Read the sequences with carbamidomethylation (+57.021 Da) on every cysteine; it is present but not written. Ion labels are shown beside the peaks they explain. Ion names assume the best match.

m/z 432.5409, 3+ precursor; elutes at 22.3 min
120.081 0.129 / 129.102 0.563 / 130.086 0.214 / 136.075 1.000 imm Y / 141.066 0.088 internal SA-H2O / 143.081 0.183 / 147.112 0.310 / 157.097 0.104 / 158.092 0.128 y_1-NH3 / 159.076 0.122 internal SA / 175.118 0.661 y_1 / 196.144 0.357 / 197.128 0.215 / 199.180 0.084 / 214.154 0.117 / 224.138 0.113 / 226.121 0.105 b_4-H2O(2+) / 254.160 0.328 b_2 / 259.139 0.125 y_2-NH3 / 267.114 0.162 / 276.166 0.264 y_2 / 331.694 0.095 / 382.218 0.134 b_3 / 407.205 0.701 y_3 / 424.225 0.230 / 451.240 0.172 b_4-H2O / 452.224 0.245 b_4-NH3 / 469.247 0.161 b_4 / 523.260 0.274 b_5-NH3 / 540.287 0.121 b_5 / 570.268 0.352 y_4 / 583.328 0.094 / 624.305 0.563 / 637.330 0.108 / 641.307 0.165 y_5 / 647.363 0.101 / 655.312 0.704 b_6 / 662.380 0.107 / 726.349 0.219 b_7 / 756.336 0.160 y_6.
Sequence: RPQSADAYMTR, confident, 99%
Mods: none
Molecular formula: C53H86N18O18S
Precursor mass error: -6.1 ppm
Cleavages seen: 9 of 10
Protein: WD repeat-containing protein 47 (Wdr47, Q8CGF6)
Location: 301-311
Species: Mus musculus
Neutral mass: 1294.601 Da

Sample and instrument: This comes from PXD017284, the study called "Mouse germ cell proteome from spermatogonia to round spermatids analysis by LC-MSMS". organism=Mus musculus. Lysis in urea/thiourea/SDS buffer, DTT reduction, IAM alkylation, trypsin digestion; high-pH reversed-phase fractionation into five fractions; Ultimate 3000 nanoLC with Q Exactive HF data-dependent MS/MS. Conditions of this sample: material: male germ cells; fraction: fraction 2. Digestion protease: trypsin. Run on Q Exactive HF, fragmented with HCD.